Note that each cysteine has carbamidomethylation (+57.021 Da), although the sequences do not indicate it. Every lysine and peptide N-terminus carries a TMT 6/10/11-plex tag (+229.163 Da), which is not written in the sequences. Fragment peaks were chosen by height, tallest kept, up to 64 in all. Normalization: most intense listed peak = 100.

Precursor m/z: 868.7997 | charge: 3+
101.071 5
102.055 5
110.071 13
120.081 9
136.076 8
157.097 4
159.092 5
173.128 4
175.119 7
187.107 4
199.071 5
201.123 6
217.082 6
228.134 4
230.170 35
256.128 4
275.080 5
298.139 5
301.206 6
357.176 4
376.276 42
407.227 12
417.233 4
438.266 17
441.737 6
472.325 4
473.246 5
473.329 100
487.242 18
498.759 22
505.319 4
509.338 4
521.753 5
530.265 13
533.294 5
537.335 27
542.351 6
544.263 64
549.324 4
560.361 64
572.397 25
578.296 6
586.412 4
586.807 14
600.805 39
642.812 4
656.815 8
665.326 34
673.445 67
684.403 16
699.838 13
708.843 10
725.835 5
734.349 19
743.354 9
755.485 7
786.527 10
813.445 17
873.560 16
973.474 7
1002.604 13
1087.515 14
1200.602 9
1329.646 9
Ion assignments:
mz,ion
376.276,y1
473.329,y2
560.361,y3
673.445,y4
786.527,y5
873.560,y6
1002.604,y7
301.206,b1
438.266,b2
537.335,b3
684.403,b4
813.445,b5
407.227,b5++
973.474,b6
487.242,b6++
1087.515,b7
544.263,b7++
1200.602,b8
600.805,b8++
1329.646,b9
665.326,b9++
708.843,b10++
542.351,y3-H2O
656.815,b9-NH3++
699.838,b10-H2O++
743.354,b11-H2O++
509.338,a3
173.128,internal-SI-CO
187.107,internal-SV
199.071,internal-ES-H2O
201.123,internal-SI
217.082,internal-ES
228.134,internal-NL
275.080,internal-CN
357.176,internal-NLE
102.055,imm. E
110.071,imm. H
120.081,imm. F
230.170,cleaved tag
Interpretation: AHVFECNLESSVESIISPK (very high, 99%)
Elemental formula: C109[13C]8H188N26[15N]2O36S
Error: +3.9 ppm
Explained intensity: 80%
Cleavages seen: 17 of 18
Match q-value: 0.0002
Observed mass: 2603.377 Da

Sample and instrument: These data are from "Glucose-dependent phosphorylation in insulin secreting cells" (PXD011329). Biological source: Rattus norvegicus. Experimental condition: strain: INS-1E; material: cell lysate; medium: Krebs-Ringer bicarbonate HEPES buffer; extract: TiO2 phosphopeptide-enriched; multiplexed conditions: high glucose 16.7 mM and low glucose 2.5 mM at 5, 30 and 60 min. The peptides come from proteins digested with trypsin. The instrument used was LTQ Orbitrap Elite.